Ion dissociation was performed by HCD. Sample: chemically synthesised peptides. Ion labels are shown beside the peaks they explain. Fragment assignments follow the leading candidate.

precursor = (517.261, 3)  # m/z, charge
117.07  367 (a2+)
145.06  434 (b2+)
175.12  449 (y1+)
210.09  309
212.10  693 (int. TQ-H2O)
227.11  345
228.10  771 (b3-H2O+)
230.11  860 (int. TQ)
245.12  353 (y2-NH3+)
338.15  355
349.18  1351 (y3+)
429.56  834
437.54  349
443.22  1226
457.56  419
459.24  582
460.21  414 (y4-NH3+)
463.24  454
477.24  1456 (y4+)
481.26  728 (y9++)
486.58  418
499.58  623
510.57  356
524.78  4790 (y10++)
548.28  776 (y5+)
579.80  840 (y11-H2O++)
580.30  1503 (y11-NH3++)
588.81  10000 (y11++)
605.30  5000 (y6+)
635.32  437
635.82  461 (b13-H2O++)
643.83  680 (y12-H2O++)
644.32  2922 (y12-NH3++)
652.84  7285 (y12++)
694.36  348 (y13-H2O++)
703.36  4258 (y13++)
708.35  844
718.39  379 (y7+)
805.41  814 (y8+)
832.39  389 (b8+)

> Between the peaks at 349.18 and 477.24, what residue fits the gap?
A residue mass of 128.06, that of glutamine (Q), matches the observed gap of 128.06.

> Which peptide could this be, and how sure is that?
GSTQQSRSLGAQSSR
Probability: 99%